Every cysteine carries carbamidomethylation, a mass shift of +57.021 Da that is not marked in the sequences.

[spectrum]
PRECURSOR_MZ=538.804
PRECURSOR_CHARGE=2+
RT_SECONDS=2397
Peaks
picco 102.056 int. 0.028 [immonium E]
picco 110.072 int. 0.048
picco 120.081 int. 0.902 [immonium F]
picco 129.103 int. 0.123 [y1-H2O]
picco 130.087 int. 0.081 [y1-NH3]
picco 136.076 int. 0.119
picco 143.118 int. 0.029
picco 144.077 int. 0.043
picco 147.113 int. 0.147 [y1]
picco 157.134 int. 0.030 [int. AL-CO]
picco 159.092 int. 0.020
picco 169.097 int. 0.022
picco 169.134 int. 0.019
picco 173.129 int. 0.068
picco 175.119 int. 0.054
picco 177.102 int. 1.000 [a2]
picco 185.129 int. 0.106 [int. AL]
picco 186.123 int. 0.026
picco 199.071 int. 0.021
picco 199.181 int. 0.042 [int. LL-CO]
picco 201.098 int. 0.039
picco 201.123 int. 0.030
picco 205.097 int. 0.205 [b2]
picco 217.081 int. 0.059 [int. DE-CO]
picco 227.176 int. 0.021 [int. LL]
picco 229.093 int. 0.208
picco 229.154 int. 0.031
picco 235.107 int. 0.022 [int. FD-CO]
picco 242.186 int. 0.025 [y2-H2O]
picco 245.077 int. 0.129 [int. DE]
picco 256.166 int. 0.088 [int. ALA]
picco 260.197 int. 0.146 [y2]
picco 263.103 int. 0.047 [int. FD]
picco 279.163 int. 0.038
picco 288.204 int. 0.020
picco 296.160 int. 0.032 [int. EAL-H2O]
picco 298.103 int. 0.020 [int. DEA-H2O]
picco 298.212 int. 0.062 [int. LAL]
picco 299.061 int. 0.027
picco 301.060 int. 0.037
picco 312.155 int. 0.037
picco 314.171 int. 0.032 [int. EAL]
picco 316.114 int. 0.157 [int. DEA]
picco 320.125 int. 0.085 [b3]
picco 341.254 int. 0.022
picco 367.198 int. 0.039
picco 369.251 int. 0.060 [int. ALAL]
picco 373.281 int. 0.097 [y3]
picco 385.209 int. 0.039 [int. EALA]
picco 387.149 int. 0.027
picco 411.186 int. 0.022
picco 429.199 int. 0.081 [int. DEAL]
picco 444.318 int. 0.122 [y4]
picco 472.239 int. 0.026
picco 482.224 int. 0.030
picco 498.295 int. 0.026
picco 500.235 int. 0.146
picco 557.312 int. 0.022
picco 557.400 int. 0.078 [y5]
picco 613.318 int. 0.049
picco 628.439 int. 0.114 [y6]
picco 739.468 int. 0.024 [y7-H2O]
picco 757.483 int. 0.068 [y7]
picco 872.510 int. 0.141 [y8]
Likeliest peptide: GFDEALALLK (prob. 99%)
Chemical formula: C50H81N11O15
Matched intensity: 77%

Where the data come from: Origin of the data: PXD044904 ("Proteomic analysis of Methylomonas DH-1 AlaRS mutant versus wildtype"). Species sampled: Methylomonas sp. The proteins had been digested by trypsin. Instrument = Q Exactive Plus; fragmentation = HCD.